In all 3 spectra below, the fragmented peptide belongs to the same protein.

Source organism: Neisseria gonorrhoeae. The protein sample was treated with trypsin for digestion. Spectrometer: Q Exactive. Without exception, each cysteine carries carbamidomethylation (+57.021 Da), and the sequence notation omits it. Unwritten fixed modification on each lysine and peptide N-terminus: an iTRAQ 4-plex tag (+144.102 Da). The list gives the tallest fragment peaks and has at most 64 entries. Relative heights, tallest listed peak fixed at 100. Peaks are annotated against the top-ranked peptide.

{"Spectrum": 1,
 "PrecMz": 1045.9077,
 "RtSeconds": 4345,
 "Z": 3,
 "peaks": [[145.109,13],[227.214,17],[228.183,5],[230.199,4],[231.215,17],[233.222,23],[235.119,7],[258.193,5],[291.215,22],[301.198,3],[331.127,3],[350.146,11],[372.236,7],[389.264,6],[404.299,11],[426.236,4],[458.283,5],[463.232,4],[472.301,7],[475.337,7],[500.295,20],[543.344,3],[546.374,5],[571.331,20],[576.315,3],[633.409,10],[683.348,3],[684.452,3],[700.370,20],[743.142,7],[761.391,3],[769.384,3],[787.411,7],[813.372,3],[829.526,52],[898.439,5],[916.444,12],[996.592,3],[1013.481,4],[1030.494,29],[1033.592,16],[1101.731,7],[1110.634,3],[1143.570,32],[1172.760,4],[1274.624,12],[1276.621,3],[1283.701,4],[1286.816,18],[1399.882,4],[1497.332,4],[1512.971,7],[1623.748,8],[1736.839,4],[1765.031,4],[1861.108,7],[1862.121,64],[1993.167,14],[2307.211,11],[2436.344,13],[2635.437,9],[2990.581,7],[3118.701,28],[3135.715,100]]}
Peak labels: 145.11 (whole tag), 230.20 (a1), 235.12 (PH internal), 258.19 (b1), 291.22 (y1), 331.13 (SEN internal), 350.15 (PHD internal), 372.24 (b2), 404.30 (y2), 426.24 (PVSAA internal), 458.28 (NAK internal), 463.23 (PHDL internal), 472.30 (a3), 475.34 (y3), 500.30 (b3), 546.37 (y4), 571.33 (b4), 576.32 (PHDLI internal), 633.41 (y5), 683.35 (b5-NH3), 700.37 (b5), 769.38 (b6-H2O), 787.41 (b6), 829.53 (y7), 898.44 (b7-H2O), 916.44 (b7), 1013.48 (b8-NH3), 1030.49 (b8), 1101.73 (y8), 1110.63 (y18++), 1143.57 (b9), 1172.76 (y9), 1274.62 (b10), 1286.82 (y10), 1399.88 (y11), 1512.97 (y12), 1623.75 (b13), 1736.84 (b14), 1765.03 (y14), 1862.12 (y15), 1993.17 (y16), 2307.21 (b18), 2436.34 (y20), 3135.72 (prec)
Proposed peptide: LNQAESENLMPHDLINAKPVSAAIK
Match confidence: very high, 99%

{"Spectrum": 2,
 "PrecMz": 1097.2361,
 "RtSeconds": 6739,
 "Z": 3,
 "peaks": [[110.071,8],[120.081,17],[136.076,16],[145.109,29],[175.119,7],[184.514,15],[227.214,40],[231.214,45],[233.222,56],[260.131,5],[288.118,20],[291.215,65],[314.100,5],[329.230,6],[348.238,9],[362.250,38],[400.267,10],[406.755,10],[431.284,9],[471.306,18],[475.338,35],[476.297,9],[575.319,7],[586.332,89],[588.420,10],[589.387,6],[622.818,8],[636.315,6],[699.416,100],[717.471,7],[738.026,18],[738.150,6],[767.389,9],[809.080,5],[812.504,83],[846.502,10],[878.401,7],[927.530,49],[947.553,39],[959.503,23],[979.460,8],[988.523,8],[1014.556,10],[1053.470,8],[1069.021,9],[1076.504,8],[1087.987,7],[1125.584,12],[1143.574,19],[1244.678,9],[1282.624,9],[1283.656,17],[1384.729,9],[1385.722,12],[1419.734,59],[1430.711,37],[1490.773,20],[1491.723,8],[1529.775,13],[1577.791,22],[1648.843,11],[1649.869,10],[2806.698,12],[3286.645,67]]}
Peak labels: 145.11 (whole tag), 288.12 (ETG internal), 291.22 (y1), 329.23 (b2), 362.25 (y2), 400.27 (b3), 471.31 (b4), 475.34 (y3), 586.33 (b5), 588.42 (y4), 699.42 (b6), 717.47 (y5), 812.50 (b7), 846.50 (y6), 927.53 (b8), 947.55 (y7), 1014.56 (b9), 1125.58 (b10-H2O), 1283.66 (b12-H2O), 1430.71 (b13), 1529.78 (b14)
Proposed peptide: ALAADLIDSETGEVLASANDEITEELLAK
Match confidence: high, 90%

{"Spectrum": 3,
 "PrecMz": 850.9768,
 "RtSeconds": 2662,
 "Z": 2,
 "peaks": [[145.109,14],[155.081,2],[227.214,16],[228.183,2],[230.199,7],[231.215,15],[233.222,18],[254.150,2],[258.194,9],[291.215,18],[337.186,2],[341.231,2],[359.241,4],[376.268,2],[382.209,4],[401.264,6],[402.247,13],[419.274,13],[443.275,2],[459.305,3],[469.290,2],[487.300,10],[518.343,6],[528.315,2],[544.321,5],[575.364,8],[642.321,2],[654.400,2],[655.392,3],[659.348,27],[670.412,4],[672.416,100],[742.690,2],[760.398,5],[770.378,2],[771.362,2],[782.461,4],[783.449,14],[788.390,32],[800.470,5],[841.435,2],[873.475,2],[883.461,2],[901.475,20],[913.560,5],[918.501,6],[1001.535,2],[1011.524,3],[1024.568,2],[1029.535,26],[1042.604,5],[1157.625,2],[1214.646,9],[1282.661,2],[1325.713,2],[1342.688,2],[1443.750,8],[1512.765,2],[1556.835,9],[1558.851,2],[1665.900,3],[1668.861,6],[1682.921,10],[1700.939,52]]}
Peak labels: 145.11 (whole tag), 155.08 (PG internal), 230.20 (a1), 254.15 (PGV internal), 258.19 (b1), 291.22 (y1), 341.23 (b2-H2O), 359.24 (b2), 382.21 (QPGV internal), 401.26 (y2-H2O), 402.25 (y2-NH3), 419.27 (y2), 459.31 (a3), 469.29 (b3-H2O), 487.30 (b3), 518.34 (y3), 544.32 (b4), 575.36 (y4), 642.32 (b5-NH3), 655.39 (y5-NH3), 659.35 (b5), 672.42 (y5), 760.40 (a6), 770.38 (b6-H2O), 771.36 (b6-NH3), 783.45 (y6-NH3), 788.39 (b6), 800.47 (y6), 873.48 (a7), 883.46 (b7-H2O), 901.48 (b7), 913.56 (y7), 1001.54 (a8), 1011.52 (b8-H2O), 1029.54 (b8), 1042.60 (y8), 1157.63 (y9), 1214.65 (y10), 1443.75 (y12), 1700.94 (prec)
Proposed peptide: LTQGDELQPGVQK
Match confidence: very high, 99%

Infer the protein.
DNA-directed RNA polymerase subunit beta (rpoB, Q5F5R5).

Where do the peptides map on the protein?
ALAADLIDSETGEVLASANDEITEELLAK (301-329), LNQAESENLMPHDLINAKPVSAAIK (506-530), LTQGDELQPGVQK (1077-1089).

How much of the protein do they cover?
67 of 1392 residues; coverage 5%.